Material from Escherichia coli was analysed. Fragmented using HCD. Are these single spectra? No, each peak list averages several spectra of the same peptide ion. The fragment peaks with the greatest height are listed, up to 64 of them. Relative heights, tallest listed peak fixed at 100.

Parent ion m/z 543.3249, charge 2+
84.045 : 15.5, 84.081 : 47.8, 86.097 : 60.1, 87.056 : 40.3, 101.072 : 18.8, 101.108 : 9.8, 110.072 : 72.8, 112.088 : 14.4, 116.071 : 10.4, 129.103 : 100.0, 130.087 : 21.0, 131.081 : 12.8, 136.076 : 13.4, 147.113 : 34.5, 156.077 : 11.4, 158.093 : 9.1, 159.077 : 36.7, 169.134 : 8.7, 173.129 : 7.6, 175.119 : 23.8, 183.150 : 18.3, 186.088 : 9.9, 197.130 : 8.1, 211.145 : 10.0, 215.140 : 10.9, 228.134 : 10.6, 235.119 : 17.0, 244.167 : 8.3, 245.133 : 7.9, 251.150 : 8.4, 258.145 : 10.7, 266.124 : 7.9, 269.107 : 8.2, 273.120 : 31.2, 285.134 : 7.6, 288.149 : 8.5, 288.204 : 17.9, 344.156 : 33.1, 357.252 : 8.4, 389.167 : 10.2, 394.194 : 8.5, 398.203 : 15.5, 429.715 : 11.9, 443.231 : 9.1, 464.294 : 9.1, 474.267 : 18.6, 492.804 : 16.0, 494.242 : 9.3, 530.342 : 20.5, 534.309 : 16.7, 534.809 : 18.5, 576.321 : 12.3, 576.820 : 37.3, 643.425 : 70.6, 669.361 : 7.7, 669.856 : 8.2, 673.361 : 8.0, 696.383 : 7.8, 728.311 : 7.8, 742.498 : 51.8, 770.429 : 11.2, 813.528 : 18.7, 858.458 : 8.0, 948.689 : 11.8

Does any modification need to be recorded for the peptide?
No modification to report.

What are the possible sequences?
TGNAVILRGGK (near certain)

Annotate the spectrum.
{"imm. K-17": 84.081, "imm. L/I": 86.097, "imm. N": 87.056, "imm. K": 101.108, "imm. R-17": 112.088, "y1-18": 129.103, "y1-17": 130.087, "a2": 131.081, "y1": 147.113, "b2": 159.077, "b3": 273.120, "b4": 344.156, "b5": 443.231, "y9(2+)": 464.294, "y10(2+)": 492.804, "y5": 530.342, "prec-17(2+)": 534.809, "y6": 643.425, "y7": 742.498, "y8": 813.528}

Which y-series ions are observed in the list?
y1, y5, y6, y7, y8, y9 and y10.